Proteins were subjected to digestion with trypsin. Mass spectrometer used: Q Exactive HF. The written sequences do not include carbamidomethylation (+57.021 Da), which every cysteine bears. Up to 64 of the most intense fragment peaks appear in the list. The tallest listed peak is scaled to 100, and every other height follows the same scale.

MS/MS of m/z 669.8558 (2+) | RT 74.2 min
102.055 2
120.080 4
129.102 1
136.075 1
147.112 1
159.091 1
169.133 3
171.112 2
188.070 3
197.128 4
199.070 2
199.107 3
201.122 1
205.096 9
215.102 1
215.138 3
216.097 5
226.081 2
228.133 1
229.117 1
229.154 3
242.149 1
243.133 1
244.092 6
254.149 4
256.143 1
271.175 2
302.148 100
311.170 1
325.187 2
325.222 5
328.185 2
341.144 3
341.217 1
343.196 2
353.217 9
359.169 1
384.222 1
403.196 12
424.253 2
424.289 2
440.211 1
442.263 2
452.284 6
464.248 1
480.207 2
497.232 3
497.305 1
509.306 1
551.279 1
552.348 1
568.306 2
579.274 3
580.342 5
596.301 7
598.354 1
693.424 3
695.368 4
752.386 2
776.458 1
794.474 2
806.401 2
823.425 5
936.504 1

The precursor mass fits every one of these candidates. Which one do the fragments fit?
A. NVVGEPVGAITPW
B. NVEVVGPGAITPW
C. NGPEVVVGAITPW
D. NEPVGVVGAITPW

Answer: D
In terms of matched b and y ions, the counts are 8 for A, 7 for B, 9 for C and 12 for D.

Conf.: 99%
Assignments:
102.055,imm E
159.091,imm W
169.133,int PV-CO
171.112,int TP-CO
197.128,int PV
199.107,int TP
205.096,y1
215.138,int IT
216.097,a2
226.081,b2-H2O
228.133,int VGA
242.149,int GAI
244.092,b2
254.149,int PVG
302.148,y2
341.144,b3
341.217,int VGAI
343.196,int GAIT
353.217,int PVGV
403.196,y3
440.211,b4
452.284,int PVGVV
480.207,b5-NH3
497.232,b5
509.306,int PVGVVG
568.306,a6
579.274,b6-NH3
596.301,b6
695.368,b7
752.386,b8
806.401,b9-NH3
823.425,b9
936.504,b10